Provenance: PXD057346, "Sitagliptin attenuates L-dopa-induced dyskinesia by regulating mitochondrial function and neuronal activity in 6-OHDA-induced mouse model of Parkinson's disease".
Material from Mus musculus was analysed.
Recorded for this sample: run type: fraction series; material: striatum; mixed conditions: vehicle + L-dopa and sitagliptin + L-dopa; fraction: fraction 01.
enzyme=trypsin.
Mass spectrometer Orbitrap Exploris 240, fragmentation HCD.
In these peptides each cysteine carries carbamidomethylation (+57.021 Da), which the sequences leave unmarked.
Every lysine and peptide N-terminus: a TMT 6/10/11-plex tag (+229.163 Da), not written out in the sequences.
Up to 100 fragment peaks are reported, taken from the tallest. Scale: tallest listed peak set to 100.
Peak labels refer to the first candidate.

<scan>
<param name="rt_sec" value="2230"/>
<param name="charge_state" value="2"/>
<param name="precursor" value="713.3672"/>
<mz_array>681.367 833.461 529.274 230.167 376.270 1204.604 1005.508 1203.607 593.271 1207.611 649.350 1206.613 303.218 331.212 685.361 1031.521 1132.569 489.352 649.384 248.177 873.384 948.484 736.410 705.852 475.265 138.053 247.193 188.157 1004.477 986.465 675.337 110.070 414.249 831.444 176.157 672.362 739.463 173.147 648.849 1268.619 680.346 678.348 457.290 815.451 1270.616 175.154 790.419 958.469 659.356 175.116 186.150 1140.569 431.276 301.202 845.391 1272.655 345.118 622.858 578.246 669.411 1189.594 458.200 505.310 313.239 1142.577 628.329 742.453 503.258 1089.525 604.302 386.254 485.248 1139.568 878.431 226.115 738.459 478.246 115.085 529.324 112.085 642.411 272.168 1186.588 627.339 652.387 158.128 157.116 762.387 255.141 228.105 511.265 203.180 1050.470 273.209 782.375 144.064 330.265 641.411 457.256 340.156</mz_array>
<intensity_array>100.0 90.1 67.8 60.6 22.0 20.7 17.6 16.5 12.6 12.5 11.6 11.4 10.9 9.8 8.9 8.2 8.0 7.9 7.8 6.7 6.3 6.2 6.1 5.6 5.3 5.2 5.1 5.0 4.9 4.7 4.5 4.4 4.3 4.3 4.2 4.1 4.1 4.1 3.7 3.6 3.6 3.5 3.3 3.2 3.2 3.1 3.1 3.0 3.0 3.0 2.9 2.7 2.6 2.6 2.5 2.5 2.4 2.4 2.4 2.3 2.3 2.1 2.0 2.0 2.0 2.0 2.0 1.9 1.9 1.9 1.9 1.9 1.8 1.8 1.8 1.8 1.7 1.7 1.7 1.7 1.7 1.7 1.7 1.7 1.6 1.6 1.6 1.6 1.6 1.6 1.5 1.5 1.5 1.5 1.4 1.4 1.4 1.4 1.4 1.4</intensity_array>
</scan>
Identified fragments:
376.270  y1+
489.352  y2+
649.384  y3+
736.410  y4+
833.461  y5+
948.484  y6+
331.212  b1+
478.246  b2+
593.271  b3+
1050.470  b7+
815.451  y5-H2O+
1031.521  y7-CH4SO+
414.249  b2-CH4SO+
529.274  b3-CH4SO+
873.384  b6-CH4SO+
986.465  b7-CH4SO+
303.218  a1+
681.367  parent-CH4SO++
345.118  internal PSC
458.200  internal PSCL
230.167  cleaved tag
First choice: TM(ox)DPSCLK
Probability: 99%
Elemental formula: C54[13C]8H106N12[15N]2O19S2; Intensity explained: 59%; Bond coverage: 7 of 7; Observed mass: 1424.720 Da